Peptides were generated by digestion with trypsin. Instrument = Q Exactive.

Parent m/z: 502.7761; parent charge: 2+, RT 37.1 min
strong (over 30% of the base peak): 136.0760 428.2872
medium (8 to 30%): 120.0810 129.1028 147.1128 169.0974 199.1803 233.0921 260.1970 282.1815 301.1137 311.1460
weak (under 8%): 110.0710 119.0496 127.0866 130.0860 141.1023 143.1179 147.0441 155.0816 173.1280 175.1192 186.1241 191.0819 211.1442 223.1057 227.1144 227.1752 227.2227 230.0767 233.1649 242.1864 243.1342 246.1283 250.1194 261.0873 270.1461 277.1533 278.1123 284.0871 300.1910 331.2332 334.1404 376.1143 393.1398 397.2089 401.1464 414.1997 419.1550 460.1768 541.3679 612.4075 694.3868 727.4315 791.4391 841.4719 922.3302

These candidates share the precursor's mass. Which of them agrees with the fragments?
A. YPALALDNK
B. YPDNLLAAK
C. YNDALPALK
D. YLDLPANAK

C, that is, YNDALPALK.

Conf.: very strong
Peaks accounted for: 147.1128: y1, 260.1970: y2, 331.2332: y3, 428.2872: y4, 541.3679: y5, 612.4075: y6, 727.4315: y7, 841.4719: y8, 278.1123: b2, 393.1398: b3, 129.1028: y1-H2O, 130.0860: y1-NH3, 242.1864: y2-H2O, 261.0873: b2-NH3, 376.1143: b3-NH3, 250.1194: a2, 141.1023: PA-CO internal, 169.0974: PA internal, 211.1442: LP internal, 230.0767: ND internal, 282.1815: ALP internal, 301.1137: NDA internal, 397.2089: DALP internal, 414.1997: NDAL internal, 136.0760: imm Y